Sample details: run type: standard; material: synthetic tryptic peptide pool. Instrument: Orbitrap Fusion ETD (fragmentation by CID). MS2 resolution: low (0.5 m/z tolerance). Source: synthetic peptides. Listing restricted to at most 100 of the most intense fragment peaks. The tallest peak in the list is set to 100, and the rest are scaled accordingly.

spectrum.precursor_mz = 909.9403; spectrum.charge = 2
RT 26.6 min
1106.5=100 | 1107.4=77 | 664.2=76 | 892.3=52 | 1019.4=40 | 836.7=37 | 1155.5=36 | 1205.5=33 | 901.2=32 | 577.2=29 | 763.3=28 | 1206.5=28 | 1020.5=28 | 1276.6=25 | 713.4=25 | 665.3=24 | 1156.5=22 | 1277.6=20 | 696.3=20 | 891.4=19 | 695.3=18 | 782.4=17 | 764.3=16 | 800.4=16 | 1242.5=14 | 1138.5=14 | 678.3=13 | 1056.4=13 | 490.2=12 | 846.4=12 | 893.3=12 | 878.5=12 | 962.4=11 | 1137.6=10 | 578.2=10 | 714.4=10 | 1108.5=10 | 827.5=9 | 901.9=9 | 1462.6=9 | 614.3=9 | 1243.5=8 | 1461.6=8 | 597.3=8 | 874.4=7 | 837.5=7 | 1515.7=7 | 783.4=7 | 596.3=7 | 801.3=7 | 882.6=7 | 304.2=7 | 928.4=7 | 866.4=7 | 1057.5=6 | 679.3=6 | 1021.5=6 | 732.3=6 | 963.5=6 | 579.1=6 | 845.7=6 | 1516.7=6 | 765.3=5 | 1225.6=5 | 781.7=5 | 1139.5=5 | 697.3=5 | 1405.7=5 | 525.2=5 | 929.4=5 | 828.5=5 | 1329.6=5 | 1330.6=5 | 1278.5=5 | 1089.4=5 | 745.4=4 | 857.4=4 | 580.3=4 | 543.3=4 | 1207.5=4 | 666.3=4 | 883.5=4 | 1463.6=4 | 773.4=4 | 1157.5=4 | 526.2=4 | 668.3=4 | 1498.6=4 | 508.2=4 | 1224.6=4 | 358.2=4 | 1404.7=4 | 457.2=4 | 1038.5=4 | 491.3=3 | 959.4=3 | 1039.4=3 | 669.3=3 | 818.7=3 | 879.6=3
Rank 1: AGQTGQAVSGAQVSSWRE, secure, 99%
Modified residues: none
Mass error: +0.2 ppm
Explained intensity: 78%
Bond coverage: 15 of 17
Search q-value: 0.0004
Order taken from the database: A1-G2, Q3-T4
Interpreted peaks: 304.2 -> y2; 490.2 -> y3; 577.2 -> y4; 664.2 -> y5; 763.3 -> y6; 891.4 -> y7; 962.4 -> y8; 1019.4 -> y9; 1106.5 -> y10; 1205.5 -> y11; 1276.6 -> y12; 1404.7 -> y13; 1461.6 -> y14; 846.4 -> y16++; 358.2 -> b4; 543.3 -> b6; 614.3 -> b7; 713.4 -> b8; 800.4 -> b9; 857.4 -> b10; 928.4 -> b11; 1056.4 -> b12; 1155.5 -> b13; 1242.5 -> b14; 1329.6 -> b15; 1515.7 -> b16; 836.7 -> b17++; 745.4 -> y6-H2O; 1089.4 -> y10-NH3; 525.2 -> b6-H2O; 596.3 -> b7-H2O; 597.3 -> b7-NH3; 695.3 -> b8-H2O; 696.3 -> b8-NH3; 1038.5 -> b12-H2O; 1137.6 -> b13-H2O; 1138.5 -> b13-NH3; 1224.6 -> b14-H2O; 1225.6 -> b14-NH3; 1498.6 -> b16-NH3; 901.2 -> precursor-H2O++; 491.3 -> y3 isotope; 578.2 -> y4 isotope; 665.3 -> y5 isotope; 697.3 -> b8-NH3 isotope; 714.4 -> b8 isotope; 764.3 -> y6 isotope; 801.3 -> b9 isotope; 929.4 -> b11 isotope; 963.5 -> y8 isotope; 1020.5 -> y9 isotope; 1057.5 -> b12 isotope; 1107.4 -> y10 isotope; 1139.5 -> b13-NH3 isotope; 1156.5 -> b13 isotope; 1206.5 -> y11 isotope; 1243.5 -> b14 isotope; 1277.6 -> y12 isotope; 1330.6 -> b15 isotope; 1462.6 -> y14 isotope; 1516.7 -> b16 isotope